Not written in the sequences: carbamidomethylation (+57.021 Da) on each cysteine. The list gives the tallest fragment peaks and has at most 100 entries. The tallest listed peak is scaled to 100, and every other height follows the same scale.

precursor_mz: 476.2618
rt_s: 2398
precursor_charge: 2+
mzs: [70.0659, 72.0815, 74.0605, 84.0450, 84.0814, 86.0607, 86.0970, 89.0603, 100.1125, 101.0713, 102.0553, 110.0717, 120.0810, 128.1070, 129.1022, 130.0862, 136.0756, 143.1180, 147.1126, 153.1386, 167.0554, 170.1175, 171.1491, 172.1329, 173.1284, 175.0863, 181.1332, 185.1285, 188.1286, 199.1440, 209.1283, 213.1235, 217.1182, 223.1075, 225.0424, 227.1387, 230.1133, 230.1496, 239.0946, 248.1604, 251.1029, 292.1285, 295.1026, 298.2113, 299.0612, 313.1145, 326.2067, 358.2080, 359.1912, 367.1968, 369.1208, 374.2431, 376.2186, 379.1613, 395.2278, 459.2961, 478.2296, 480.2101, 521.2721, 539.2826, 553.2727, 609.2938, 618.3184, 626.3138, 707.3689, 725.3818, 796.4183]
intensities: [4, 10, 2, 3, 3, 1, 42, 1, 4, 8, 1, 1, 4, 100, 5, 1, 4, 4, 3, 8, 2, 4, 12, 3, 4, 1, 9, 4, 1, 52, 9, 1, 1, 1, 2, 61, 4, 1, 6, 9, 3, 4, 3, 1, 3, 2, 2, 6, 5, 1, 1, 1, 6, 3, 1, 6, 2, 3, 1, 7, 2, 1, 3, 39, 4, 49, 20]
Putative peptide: [Acetyl]-IAVSYQTK (0.99)
Mods: acetylation on the N-terminus; Formula: C43H70N10O14; Matched intensity: 82%; Protein match: Tumor necrosis factor (TNF, P01375); Protein positions: 159-166; Organism: Homo sapiens; Order not fixed by the main ion series: none
Fragment matches: 72.0815 is V immonium; 74.0605 is T immonium; 84.0450 is Q-NH3 immonium; 84.0814 is K-NH3 immonium; 86.0970 is L/I immonium; 101.0713 is Q immonium; 128.1070 is a1; 129.1022 is y1-H2O; 130.0862 is y1-NH3; 136.0756 is Y immonium; 147.1126 is y1; 199.1440 is a2; 209.1283 is b2-H2O; 223.1075 is int(SY-CO); 227.1387 is b2; 230.1133 is int(QT); 230.1496 is y2-H2O; 248.1604 is y2; 251.1029 is int(SY); 292.1285 is int(YQ); 298.2113 is a3; 326.2067 is b3; 358.2080 is y3-H2O; 359.1912 is y3-NH3; 376.2186 is y3; 379.1613 is int(SYQ); 395.2278 is b4-H2O; 478.2296 is int(VSYQ); 480.2101 is int(SYQT); 521.2721 is y4-H2O; 539.2826 is y4; 626.3138 is y5; 707.3689 is y6-H2O; 725.3818 is y6; 796.4183 is y7

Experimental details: Organism: Homo sapiens. Conditions of this sample: strain: A549; material: cells; treatment: TNF-alpha; extract: FLAG-TNF receptor complex pull-down, in-gel digestion; method: SILAC labelling; fraction: 7. Peptides were generated by digestion with trypsin. The experiment used HCD for fragmentation.